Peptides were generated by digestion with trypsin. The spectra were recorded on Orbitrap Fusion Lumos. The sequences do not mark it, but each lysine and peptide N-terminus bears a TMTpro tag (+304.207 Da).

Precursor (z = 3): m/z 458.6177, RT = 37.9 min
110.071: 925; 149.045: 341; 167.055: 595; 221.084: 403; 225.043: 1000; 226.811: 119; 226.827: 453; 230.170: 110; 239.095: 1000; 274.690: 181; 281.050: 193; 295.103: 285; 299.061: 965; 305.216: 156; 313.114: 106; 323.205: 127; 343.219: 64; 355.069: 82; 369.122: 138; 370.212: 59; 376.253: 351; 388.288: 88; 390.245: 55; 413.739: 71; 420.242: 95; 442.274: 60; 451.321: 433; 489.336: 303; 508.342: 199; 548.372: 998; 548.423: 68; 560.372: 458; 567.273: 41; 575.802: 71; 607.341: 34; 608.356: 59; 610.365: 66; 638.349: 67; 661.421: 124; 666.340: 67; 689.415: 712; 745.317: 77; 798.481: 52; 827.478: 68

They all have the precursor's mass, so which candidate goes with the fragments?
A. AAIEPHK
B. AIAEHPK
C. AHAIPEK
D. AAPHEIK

Choice B, AIAEHPK. b and y ions that find a matching peak: 5 for A, 9 for B, 2 for C and 2 for D.

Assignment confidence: 98%
Fragment ions:
110.071 → imm H
274.690 → y2++
305.216 → whole tag
343.219 → y3++
376.253 → b1
413.739 → b5++
451.321 → y1
489.336 → b2
548.372 → y2
560.372 → b3
661.421 → a4
689.415 → b4